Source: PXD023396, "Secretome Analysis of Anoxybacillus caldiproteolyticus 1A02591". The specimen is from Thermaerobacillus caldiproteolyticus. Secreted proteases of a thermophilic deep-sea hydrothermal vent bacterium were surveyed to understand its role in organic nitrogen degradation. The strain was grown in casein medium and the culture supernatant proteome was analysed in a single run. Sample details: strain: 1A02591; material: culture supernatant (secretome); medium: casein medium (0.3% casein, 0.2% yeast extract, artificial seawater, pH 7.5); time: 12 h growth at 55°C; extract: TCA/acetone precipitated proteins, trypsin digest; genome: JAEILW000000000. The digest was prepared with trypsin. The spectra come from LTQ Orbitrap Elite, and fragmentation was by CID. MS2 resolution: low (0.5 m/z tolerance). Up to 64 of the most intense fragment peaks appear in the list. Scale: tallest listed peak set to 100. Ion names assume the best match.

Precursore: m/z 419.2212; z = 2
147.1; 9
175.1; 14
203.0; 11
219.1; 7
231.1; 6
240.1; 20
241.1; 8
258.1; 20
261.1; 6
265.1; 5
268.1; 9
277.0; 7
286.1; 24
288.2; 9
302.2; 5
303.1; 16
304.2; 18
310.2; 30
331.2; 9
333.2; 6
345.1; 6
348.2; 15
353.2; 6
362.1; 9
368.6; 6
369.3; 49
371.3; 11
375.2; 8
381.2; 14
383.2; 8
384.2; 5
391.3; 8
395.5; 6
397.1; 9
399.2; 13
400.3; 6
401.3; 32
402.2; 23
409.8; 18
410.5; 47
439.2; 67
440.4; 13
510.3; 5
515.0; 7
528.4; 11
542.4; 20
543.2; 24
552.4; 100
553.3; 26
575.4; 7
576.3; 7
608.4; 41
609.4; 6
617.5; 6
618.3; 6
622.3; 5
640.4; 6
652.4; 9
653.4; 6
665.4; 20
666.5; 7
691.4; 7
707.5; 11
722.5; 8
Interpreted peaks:
  147.1 y1 +K
  310.2 y2 +Y
  439.2 y3 +E
  552.4 y4 +I
  665.4 y5 +L
  333.2 y5++
  722.5 y6 +G
  286.1 b3 +N[Deamidated]GL
  399.2 b4 +I
  691.4 b6 +EY
  268.1 b3-H2O
  381.2 b4-H2O
  510.3 b5-H2O
  258.1 a3
  410.5 parent-H2O++
  440.4 y3 isotope
  553.3 y4 isotope
  666.5 y5 isotope
ID: N[Deamidated]GLIEYK
Confidence in the match: high
Share of listed intensity explained: 44% | Cleavages seen: 6 of 6 | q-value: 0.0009 | Organism: Thermaerobacillus caldiproteolyticus | Precursor neutral mass: 836.428 Da | Residues the ladder does not order: none